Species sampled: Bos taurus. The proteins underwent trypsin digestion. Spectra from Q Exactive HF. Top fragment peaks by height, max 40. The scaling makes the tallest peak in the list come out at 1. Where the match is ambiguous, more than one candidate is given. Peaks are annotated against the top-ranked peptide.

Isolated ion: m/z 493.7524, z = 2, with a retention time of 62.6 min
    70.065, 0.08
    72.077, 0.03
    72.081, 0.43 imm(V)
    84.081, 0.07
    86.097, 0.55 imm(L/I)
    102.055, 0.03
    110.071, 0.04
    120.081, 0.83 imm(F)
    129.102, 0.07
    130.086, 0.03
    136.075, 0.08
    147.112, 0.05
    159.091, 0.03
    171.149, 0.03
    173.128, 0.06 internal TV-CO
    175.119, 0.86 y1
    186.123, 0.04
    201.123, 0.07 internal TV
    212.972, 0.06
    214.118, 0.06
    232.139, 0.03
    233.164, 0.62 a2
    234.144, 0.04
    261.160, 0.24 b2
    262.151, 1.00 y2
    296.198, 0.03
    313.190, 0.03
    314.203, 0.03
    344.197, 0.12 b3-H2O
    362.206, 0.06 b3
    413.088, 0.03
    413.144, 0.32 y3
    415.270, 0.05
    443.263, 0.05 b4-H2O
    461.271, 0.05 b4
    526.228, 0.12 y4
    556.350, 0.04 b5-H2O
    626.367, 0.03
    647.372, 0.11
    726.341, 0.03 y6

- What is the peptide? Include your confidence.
  #1 FLTVLC(+47.98)SR - 90%

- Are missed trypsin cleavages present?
  It has none.